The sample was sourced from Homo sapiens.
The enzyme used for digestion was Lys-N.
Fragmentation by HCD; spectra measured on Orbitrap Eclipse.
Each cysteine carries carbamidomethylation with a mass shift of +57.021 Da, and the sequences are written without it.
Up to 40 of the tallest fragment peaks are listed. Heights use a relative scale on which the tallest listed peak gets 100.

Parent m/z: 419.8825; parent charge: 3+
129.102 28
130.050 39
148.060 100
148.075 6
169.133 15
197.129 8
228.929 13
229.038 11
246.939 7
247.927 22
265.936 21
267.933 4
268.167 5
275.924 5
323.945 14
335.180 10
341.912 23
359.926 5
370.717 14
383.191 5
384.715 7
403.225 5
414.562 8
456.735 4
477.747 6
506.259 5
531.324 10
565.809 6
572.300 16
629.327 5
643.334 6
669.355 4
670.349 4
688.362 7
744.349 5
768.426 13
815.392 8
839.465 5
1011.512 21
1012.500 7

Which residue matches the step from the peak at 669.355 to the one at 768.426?
Here the gap is 99.071, a match for valine (V) with its residue mass of 99.068.

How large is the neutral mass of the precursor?
1256.626 Da, obtained as 3 × (m/z − 1.00728).

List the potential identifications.
KKDEAPVADGVE
Reliability: 0.99
Other candidates: nothing close

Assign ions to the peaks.
129.10 -> b2^2; 130.05 -> y1-H2O; 148.06 -> y1; 169.13 -> internal PV-CO; 197.13 -> internal PV; 268.17 -> internal APV; 335.18 -> b6^2; 383.19 -> internal PVAD; 384.72 -> b7^2; 477.75 -> b9^2; 506.26 -> b10^2; 572.30 -> b5; 669.36 -> b6; 768.43 -> b7; 839.47 -> b8; 1011.51 -> b10

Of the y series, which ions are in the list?
y1.

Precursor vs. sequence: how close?
Calc. m/z 419.8822, error +0.7 ppm.